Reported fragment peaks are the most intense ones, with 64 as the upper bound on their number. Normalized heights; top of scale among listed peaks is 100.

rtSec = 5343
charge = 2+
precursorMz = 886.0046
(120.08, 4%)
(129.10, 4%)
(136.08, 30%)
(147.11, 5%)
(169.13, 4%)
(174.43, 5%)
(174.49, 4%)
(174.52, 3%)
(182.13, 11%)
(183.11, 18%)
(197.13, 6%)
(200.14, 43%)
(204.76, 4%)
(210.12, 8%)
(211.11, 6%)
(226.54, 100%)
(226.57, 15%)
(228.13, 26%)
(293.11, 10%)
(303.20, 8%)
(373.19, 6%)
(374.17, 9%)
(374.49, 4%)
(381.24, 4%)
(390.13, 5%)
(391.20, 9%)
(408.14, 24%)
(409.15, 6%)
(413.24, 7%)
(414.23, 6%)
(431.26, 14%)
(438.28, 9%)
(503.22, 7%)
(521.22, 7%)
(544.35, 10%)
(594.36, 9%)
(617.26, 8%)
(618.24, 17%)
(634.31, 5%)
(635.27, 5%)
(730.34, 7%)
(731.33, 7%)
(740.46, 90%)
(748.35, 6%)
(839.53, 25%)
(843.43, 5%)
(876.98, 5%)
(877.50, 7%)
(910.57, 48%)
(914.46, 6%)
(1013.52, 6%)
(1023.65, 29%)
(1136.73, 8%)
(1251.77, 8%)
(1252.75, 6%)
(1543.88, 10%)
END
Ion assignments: 740.46: y7, 910.57: y9, 200.14: a2, 136.08: Y immonium, 1023.65: y10, 228.13: b2, 839.53: y8, 408.14: int YED, 618.24: b5-NH3, 431.26: y4, 544.35: y5, 1543.88: y14, 293.11: int YE, 374.17: b3-NH3, 594.36: int PVIQGV, 391.20: b3, 1136.73: y11, 1251.77: y12, 617.26: b5-H2O, 303.20: y3, 210.12: b2-H2O, 730.34: b6-H2O, 731.33: b6-NH3, 503.22: b4-NH3, 521.22: int YEDL, 197.13: int VP, 914.46: b8-H2O, 414.23: y4-NH3, 211.11: b2-NH3, 1013.52: b9-H2O, 748.35: b6, 373.19: b3-H2O, 147.11: y1, 390.13: int YED-H2O, 843.43: b7-H2O, 635.27: b5, 129.10: y1-H2O, 169.13: int VP-CO
Suggested sequence: QVYEDLLAVPVIQGVK - 0.99
Elemental formula: C82H135N19O24
Theoretical neutral mass: 1769.9927 Da
Error: +1.1 ppm
Bond coverage: 12 of 15
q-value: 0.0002

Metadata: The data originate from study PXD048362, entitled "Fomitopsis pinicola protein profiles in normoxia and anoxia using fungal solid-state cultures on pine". The sample was prepared from Fomitopsis pinicola. The peptides result from digestion with trypsin. The mass spectrometer used for acquisition was Orbitrap Exploris 480.